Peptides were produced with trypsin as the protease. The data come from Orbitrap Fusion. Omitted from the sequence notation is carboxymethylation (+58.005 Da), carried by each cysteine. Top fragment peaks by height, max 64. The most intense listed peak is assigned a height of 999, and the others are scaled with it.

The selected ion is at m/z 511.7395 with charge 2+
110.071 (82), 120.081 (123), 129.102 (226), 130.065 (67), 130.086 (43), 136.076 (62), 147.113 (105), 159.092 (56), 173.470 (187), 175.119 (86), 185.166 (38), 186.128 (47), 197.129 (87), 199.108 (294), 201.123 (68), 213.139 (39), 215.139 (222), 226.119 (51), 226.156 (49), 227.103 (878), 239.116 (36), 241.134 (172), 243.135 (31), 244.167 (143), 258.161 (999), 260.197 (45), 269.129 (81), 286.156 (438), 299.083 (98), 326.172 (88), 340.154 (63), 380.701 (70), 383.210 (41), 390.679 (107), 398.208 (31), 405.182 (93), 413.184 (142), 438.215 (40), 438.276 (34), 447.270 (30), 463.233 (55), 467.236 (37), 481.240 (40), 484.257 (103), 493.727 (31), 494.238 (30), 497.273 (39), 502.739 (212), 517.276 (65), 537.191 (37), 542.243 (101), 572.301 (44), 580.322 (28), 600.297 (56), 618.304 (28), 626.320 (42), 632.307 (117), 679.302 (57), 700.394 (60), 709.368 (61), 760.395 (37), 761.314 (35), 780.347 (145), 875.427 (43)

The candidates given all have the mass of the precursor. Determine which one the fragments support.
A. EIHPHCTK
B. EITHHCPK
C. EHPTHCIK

B, namely EITHHCPK. The number of matched b and y ions is 4 for A, 11 for B and 2 for C.

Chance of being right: 0.99
Assigned peaks: 110.071 -> Imm-H; 129.102 -> y1-H2O; 130.086 -> y1-NH3; 147.113 -> y1; 215.139 -> a2; 226.156 -> y2-H2O; 243.135 -> b2; 244.167 -> y2; 326.172 -> b3-H2O; 340.154 -> y5++; 390.679 -> y6++; 405.182 -> y3; 438.215 -> y7-H2O++; 463.233 -> b4-H2O; 481.240 -> b4; 502.739 -> precursor-H2O++; 537.191 -> int THHC; 542.243 -> y4; 600.297 -> b5-H2O; 618.304 -> b5; 679.302 -> y5; 761.314 -> b6-H2O; 780.347 -> y6; 875.427 -> y7-H2O